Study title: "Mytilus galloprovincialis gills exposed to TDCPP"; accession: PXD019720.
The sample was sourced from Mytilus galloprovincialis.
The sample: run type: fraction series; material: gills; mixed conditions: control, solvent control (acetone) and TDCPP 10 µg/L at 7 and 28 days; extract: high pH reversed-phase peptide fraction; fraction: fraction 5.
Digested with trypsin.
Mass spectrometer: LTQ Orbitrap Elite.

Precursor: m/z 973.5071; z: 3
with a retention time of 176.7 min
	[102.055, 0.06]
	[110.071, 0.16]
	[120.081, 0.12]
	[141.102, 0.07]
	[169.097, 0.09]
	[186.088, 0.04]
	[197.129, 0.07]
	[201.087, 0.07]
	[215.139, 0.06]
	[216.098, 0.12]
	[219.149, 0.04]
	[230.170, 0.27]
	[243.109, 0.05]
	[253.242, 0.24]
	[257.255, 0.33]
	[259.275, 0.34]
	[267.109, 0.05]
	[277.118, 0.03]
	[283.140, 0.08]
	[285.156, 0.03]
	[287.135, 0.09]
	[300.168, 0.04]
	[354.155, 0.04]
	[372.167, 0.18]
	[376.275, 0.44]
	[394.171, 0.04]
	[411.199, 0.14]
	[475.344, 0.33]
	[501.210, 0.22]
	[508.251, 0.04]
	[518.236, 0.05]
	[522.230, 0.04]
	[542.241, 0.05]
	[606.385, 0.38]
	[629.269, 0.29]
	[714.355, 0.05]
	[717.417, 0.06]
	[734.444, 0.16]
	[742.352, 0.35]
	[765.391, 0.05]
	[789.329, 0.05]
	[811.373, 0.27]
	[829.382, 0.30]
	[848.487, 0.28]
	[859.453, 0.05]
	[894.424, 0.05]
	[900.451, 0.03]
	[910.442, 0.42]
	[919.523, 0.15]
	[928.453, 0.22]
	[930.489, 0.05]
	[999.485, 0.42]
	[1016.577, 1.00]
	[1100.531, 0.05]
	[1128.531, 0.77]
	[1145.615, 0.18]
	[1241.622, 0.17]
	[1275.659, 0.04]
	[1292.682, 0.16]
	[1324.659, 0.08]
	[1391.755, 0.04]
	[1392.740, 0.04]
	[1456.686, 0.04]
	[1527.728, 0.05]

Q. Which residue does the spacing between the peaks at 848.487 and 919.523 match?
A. Subtraction gives 71.036, which matches the residue mass of alanine (A) (71.037).

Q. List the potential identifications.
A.
* AYHEQLSVAEITNAVFEPANQMVK[TMT6plex] 0.99

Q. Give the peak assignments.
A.
y1: 376.28
y2: 475.34
y3: 606.39
y4: 734.44
y5: 848.49
y6: 919.52
y7: 1016.58
y8: 1145.62
y9: 1292.68
y10: 1391.76
b3: 372.17
b4: 501.21
b5: 629.27
b6: 742.35
b7: 829.38
b8: 928.45
b9: 999.49
b10: 1128.53
b11: 1241.62
y4-NH3: 717.42
y9-NH3: 1275.66
b3-H2O: 354.16
b7-H2O: 811.37
b8-H2O: 910.44
b12-H2O: 1324.66
a6: 714.36
a8: 900.45
a10: 1100.53
internal PA-CO: 141.10
internal PA: 169.10
internal NA: 186.09
internal IT-H2O: 197.13
internal AE: 201.09
internal IT: 215.14
internal TN: 216.10
internal NQ: 243.11
internal HE: 267.11
internal FE: 277.12
internal PAN: 283.14
internal NAV: 285.16
internal TNA: 287.14
internal PANQ: 411.20
internal HEQL: 508.25
internal PANQM: 542.24
imm E: 102.06
imm H: 110.07
imm F: 120.08
intact tag: 230.17

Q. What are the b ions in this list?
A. b3, b4, b5, b6, b7, b8, b9, b10 and b11.

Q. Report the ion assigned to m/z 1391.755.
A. m/z 1391.755 = y10; the last 10 residues (VFEPANQMVK), charge 1+.

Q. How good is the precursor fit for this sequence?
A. Calculated m/z 973.5022 implies an error of +5.1 ppm.

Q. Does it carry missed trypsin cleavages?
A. Zero missed sites.